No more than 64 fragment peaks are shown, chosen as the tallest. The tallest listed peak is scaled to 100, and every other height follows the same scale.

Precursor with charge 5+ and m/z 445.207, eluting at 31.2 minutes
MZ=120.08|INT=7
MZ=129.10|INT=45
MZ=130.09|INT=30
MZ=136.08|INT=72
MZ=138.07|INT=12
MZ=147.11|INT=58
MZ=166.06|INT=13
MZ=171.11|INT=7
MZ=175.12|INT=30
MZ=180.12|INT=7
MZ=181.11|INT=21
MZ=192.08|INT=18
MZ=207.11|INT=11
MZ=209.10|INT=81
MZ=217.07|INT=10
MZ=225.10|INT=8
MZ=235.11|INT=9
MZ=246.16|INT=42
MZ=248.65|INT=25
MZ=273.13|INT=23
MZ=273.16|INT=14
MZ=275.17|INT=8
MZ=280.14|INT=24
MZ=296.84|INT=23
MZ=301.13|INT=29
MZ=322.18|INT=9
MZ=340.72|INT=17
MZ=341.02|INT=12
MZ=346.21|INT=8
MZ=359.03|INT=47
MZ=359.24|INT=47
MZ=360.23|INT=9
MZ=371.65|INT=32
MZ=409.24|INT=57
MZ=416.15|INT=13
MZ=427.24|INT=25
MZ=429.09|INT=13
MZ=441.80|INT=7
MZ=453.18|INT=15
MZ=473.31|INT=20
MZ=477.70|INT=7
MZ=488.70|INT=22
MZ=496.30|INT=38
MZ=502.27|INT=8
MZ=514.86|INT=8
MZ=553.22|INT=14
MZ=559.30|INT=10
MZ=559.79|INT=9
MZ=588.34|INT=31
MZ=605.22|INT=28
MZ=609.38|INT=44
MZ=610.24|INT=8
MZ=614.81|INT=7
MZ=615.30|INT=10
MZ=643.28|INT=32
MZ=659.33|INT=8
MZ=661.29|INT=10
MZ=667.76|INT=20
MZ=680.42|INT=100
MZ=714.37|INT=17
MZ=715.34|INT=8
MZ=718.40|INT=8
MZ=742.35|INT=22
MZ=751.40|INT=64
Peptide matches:
#1 HSGVSDHYAENDAHALHLAR and a sodium ion in place of a proton (+21.982 Da), position not fixed by the fragments 0.90
Protein: Propionyl CoA carboxylase beta subunit (lpg1827, Q5ZUH1) | Residues: 241-260 | Protein's organism: Legionella pneumophila | Precursor neutral mass: 2220.999 Da
Annotation: immonium Y at 136.08, y1 at 175.12, y3²⁺ at 180.12, internal AH-CO at 181.11, internal YA-CO at 207.11, internal AH at 209.10, b2 at 225.10, internal YA at 235.11, y2 at 246.16, y4²⁺ at 248.65, internal HY-CO at 273.13, y7³⁺ at 273.16, internal AHA at 280.14, y8³⁺ at 296.84, internal HY at 301.13, internal HAL at 322.18, y6²⁺ at 340.72, y3 at 359.24, b7²⁺ at 371.65, y7²⁺ at 409.24, parent-NH3⁵⁺ at 441.80, b8²⁺ at 453.18, b9²⁺ at 488.70, y4 at 496.30, y9²⁺ at 502.27, b14³⁺ at 514.86, b10²⁺ at 553.22, y10²⁺ at 559.30, b6 at 605.22, y5 at 609.38, b11²⁺ at 610.24, y11-H2O²⁺ at 614.81, y11-NH3²⁺ at 615.30, y12²⁺ at 659.33, b12²⁺ at 667.76, y6 at 680.42

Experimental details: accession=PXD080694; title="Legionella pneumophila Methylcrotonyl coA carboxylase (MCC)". Organisms in this study: Legionella pneumophila subsp. pneumophila and Legionella pneumophila subsp. pneumophila str. Philadelphia 1. Experimental condition: strain: Philadelphia 1 (ATCC 33152); extract: StrepXT affinity purification, SDS-PAGE gel band. The digesting enzyme was trypsin. Instrument used: Orbitrap Exploris 240.